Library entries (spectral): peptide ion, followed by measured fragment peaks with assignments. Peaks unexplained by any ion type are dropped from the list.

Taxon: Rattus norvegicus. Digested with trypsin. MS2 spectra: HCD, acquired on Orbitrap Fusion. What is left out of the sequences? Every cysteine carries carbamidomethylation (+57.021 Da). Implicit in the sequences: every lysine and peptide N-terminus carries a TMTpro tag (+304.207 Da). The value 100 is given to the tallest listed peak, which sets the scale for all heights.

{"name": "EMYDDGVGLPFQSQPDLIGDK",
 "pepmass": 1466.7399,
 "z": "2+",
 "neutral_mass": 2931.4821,
 "data": [[213.087, 7, "int. PD"], [217.134, 8, "int. PF-CO"], [245.128, 10, "int. PF"], [305.214, 33, "tag ion"], [326.171, 10, "int. PDL"], [373.187, 29, "int. PFQ"], [406.262, 16, "a1"], [434.257, 66, "b1"], [451.320, 86, "y1"], [537.302, 7, "a2"], [565.297, 35, "b2"], [566.346, 18, "y2"], [588.277, 15, "int. PFQSQ"], [623.368, 100, "y3"], [700.364, 9, "a3"], [728.360, 17, "b3"], [736.451, 15, "y4"], [843.387, 33, "b4"], [849.536, 29, "y5"], [958.413, 50, "b5"], [1015.435, 25, "b6"], [1061.614, 59, "y7"], [1086.509, 18, "a7"], [1114.502, 28, "b7"], [1171.525, 46, "b8"], [1256.614, 9, "a9"], [1257.615, 9, "a9 isotope"], [1284.606, 32, "b9"]]}
How sure: probable

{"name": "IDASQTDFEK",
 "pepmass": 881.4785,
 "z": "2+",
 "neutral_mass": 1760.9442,
 "data": [[305.214, 82, "tag ion"], [390.304, 50, "a1"], [418.299, 86, "b1"], [451.320, 100, "y1"], [533.325, 99, "b2"], [580.362, 37, "y2"], [604.362, 39, "b3"], [691.394, 26, "b4"], [727.431, 69, "y3"], [819.452, 20, "b5"], [842.456, 28, "y4"], [872.474, 15, "precursor-H2O 2+"], [943.505, 31, "y5"], [1035.527, 50, "b7"], [1071.565, 12, "y6"], [1182.594, 12, "b8"], [1229.630, 15, "y8"], [1311.634, 24, "b9"], [1344.658, 16, "y9"]]}
How sure: confident